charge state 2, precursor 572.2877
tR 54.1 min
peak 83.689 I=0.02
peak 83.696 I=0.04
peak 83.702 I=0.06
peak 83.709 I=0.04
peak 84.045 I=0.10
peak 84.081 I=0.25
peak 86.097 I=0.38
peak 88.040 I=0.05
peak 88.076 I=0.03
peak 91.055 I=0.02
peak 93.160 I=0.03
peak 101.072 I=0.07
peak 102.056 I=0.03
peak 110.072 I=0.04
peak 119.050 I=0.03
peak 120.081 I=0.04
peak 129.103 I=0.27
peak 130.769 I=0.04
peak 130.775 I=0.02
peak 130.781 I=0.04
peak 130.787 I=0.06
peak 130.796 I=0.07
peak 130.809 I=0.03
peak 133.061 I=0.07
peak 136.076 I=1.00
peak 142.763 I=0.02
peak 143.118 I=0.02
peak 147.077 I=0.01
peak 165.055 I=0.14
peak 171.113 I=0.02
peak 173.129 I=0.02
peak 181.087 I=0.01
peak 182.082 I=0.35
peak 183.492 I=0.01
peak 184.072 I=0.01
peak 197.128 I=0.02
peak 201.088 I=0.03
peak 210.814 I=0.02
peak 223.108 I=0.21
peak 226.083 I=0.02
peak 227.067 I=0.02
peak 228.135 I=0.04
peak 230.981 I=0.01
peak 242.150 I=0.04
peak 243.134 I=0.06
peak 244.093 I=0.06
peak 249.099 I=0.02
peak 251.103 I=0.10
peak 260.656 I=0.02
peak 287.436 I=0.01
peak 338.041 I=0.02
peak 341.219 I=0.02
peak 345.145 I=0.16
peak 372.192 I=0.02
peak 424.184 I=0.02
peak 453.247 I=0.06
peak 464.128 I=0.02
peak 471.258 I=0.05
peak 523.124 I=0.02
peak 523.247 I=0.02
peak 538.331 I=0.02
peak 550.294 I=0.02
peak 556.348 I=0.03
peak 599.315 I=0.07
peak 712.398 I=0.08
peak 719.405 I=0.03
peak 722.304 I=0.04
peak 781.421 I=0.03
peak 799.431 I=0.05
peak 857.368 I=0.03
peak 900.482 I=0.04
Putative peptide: DQKVQISYY
Confidence in the match: 0.99
Precursor error: +0.1 ppm
Bonds covered: 7 of 8
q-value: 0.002
Species: Homo sapiens
Order not fixed by the main ion series: D1-Q2
Peaks accounted for: 136.08 is imm Y, 86.10 is imm L/I, 182.08 is y1, 84.08 is imm K-NH3, 223.11 is internal SY-CO, 345.15 is y2, 84.05 is imm Q-NH3, 251.10 is internal SY, 712.40 is b6, 599.32 is b5, 101.07 is imm Q, 453.25 is b4-H2O, 244.09 is b2, 799.43 is b7, 471.26 is b4, 88.04 is a1, 900.48 is y7, 228.14 is internal VQ, 242.15 is internal QI, 781.42 is b7-H2O, 341.22 is internal VQI, 226.08 is b2-H2O, 227.07 is b2-NH3, 372.19 is b3

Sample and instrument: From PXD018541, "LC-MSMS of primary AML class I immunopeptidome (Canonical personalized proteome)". Species sampled: Homo sapiens. The sample: material: leukemic blasts; clinical group: acute myeloid leukemia; extract: MHC class I peptides. Peptides analyzed as is, no protease digest. Source instrument: Q Exactive HF.